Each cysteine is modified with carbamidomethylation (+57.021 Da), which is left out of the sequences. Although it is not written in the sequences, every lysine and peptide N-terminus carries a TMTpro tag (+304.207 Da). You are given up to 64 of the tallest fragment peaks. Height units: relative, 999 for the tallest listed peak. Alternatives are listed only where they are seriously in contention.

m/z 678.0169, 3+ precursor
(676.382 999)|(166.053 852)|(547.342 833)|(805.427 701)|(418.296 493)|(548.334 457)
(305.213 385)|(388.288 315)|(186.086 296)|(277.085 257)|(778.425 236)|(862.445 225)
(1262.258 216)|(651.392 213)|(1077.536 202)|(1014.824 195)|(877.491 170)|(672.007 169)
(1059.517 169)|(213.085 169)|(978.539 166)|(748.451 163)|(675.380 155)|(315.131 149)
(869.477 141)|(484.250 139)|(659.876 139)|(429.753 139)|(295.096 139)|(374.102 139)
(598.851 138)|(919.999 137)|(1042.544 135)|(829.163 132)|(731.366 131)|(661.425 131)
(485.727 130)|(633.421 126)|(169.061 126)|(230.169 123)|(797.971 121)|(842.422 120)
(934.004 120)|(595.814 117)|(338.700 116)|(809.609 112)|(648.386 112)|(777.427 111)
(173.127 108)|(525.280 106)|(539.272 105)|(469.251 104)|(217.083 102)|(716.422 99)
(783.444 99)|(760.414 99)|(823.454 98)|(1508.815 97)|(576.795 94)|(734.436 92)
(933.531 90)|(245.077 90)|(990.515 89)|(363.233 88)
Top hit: LEEEGQSLKDEM[Oxidation] (firm)
Modified residues: oxidation on M12
Molecular formula: C73[13C]14H144N16[15N]4O32S
Share of listed intensity explained: 64%
Bond coverage: 10 of 11
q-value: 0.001
Protein: Glial fibrillary acidic protein (GFAP, P14136)
Taxon: Homo sapiens
Precursor neutral mass: 2031.029 Da
Order not fixed by the main ion series: K9-D10
Peak labels:
(676.382 999) b3|(166.053 852) y1|(547.342 833) b2|(805.427 701) b4|(418.296 493) b1|(548.334 457) internal-KD
(305.213 385) cleaved tag|(388.288 315) unassigned|(186.086 296) internal-GQ|(277.085 257) y2-18|(778.425 236) y4-64|(862.445 225) b5
(1262.258 216) unassigned|(651.392 213) unassigned|(1077.536 202) b7|(1014.824 195) unassigned|(877.491 170) unassigned|(672.007 169) prec-18^3
(1059.517 169) b7-18|(213.085 169) unassigned|(978.539 166) y6-64|(748.451 163) internal-SLKD|(675.380 155) unassigned|(315.131 149) internal-EGQ
(869.477 141) b10^2|(484.250 139) unassigned|(659.876 139) unassigned|(429.753 139) unassigned|(295.096 139) y2|(374.102 139) unassigned
(598.851 138) unassigned|(919.999 137) unassigned|(1042.544 135) y6|(829.163 132) unassigned|(731.366 131) unassigned|(661.425 131) unassigned
(485.727 130) unassigned|(633.421 126) internal-SLK|(169.061 126) unassigned|(230.169 123) unassigned|(797.971 121) unassigned|(842.422 120) y4
(934.004 120) b11^2|(595.814 117) unassigned|(338.700 116) unassigned|(809.609 112) unassigned|(648.386 112) a3|(777.427 111) a4
(173.127 108) unassigned|(525.280 106) unassigned|(539.272 105) unassigned|(469.251 104) y5-18^2|(217.083 102) internal-DE-28|(716.422 99) unassigned
(783.444 99) unassigned|(760.414 99) unassigned|(823.454 98) unassigned|(1508.815 97) unassigned|(576.795 94) y7-18^2|(734.436 92) unassigned
(933.531 90) unassigned|(245.077 90) internal-DE|(990.515 89) b6|(363.233 88) unassigned

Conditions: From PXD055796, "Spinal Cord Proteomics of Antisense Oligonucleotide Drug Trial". The biological material was derived from Homo sapiens. Digest: trypsin. The measurements used Orbitrap Astral as the mass spectrometer and HCD for fragmentation.